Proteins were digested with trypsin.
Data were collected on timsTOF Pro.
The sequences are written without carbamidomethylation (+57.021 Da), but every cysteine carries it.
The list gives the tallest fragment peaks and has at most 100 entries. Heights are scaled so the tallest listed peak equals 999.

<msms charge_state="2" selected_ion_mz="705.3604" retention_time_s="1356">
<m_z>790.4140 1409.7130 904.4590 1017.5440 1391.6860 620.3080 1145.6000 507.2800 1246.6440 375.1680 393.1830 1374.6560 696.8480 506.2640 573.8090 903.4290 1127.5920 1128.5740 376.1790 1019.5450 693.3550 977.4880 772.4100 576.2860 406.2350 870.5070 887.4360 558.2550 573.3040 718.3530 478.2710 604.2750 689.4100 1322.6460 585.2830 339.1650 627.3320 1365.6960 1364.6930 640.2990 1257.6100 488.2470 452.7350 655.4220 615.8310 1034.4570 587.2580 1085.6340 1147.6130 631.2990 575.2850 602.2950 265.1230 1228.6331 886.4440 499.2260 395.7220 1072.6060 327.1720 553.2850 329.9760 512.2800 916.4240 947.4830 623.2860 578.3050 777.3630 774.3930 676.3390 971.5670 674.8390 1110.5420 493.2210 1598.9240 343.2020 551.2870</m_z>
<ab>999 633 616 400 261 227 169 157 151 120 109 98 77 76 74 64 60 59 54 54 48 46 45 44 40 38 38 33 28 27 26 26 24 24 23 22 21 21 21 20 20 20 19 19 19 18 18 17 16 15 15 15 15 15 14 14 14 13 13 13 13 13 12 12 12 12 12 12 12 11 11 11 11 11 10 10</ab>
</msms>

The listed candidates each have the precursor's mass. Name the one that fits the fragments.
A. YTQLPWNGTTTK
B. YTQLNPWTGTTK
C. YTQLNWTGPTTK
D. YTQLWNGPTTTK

The answer is B. Matched b and y ions by option: 11 for A, 14 for B, 11 for C and 9 for D.

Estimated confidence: 0.99
Peaks accounted for:
265.1230	b2
343.2020	TQL internal
375.1680	b3-H2O
393.1830	b3
406.2350	y4
452.7350	y8(2+)
478.2710	a4
488.2470	b4-H2O
506.2640	b4
507.2800	y5
573.3040	y10(2+)
602.2950	b5-H2O
620.3080	b5
676.3390	y6-NH3
693.3550	y6
696.8480	precursor-NH3(2+)
772.4100	y7-H2O
790.4140	y7
886.4440	y8-H2O
887.4360	y8-NH3
904.4590	y8
1017.5440	y9
1127.5920	y10-H2O
1128.5740	y10-NH3
1145.6000	y10
1228.6331	y11-H2O
1246.6440	y11
1409.7130	precursor